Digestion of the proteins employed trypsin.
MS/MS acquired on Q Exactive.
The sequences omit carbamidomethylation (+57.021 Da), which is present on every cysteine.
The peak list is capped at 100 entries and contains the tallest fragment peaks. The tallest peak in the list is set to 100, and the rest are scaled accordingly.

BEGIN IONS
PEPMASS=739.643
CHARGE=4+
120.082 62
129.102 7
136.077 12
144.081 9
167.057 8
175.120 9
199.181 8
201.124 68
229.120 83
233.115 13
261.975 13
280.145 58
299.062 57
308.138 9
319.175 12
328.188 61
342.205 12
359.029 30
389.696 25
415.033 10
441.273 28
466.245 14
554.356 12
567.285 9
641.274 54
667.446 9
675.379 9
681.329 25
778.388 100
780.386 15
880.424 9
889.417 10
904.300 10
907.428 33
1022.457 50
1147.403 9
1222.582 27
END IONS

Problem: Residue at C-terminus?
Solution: Arginine, symbol R.

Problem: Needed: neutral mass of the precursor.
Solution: That works out to 2954.543 Da: (m/z − 1.00728) × 4.

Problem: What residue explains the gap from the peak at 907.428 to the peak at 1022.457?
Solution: The gap comes to 115.029. The residue that fits is aspartate (D), residue mass 115.027.

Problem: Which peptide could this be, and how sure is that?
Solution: DLVLLLFETALLTSGFSLDEPNTFGSR
Confidence: near certain

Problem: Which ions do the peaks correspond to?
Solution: y1 +R (175.120); y3 +GS (319.175); y4 +F (466.245); y5 +T (567.285); y6 +N (681.329); y7 +P (778.388); y7^2 (389.696); y8 +E (907.428); y9 +D (1022.457); y11 +SL (1222.582); b2 +DL (229.120); b3 +V (328.188); b4 +L (441.273); b5 +L (554.356); b6 +L (667.446); y8-H2O (889.417); a2 (201.124); Imm-F (120.082)

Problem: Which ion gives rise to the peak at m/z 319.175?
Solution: The identity of the m/z 319.175 peak is y3: the last 3 residues (GSR), charge 1+.